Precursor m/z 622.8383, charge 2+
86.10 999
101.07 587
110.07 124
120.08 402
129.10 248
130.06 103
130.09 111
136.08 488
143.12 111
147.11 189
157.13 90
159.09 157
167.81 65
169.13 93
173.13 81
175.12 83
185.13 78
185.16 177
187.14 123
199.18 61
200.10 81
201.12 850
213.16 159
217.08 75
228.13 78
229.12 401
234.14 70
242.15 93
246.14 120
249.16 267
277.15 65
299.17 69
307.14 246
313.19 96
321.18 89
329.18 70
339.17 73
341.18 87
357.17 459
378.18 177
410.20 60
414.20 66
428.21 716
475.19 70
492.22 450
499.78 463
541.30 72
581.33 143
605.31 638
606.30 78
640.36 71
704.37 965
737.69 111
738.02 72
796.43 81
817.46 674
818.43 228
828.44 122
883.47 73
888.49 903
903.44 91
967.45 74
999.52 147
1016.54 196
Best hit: DLQAIVLNAC(cam)K (almost certain, 99%)
Mods: carbamidomethylation on C10; Elemental formula: C53H93N15O17S; Precursor mass error: +2.1 ppm; Share of listed intensity explained: 71%; Cleavages seen: 9 of 10; Observed mass: 1243.662 Da
Interpreted peaks:
86.10 immonium L/I
101.07 immonium Q
129.10 y1-H2O
130.09 y1-NH3
147.11 y1
157.13 internal-AI-CO
185.13 internal-AI
185.16 internal-IV-CO
200.10 internal-QA
201.12 a2
213.16 internal-IV
228.13 internal-LN
229.12 b2
242.15 internal-LQ
299.17 internal-LNA
307.14 y2
313.19 internal-LQA
329.18 a3
339.17 b3-H2O
357.17 b3
378.18 y3
410.20 b4-H2O
428.21 b4
475.19 y4-NH3
492.22 y4
541.30 b5
605.31 y5
640.36 b6
704.37 y6
817.46 y7
888.49 y8
999.52 y9-NH3
1016.54 y9

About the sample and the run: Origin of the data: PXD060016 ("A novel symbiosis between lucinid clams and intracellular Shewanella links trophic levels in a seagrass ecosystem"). Conditions of this sample: organism: Loripes orbiculatus with symbionts (Candidatus Thiodiazotropha taylori, Shewanella sp.); material: gill tissue; setting: intertidal seagrass sediment. The proteins underwent trypsin digestion. MS2 spectra: HCD, acquired on Q Exactive HF.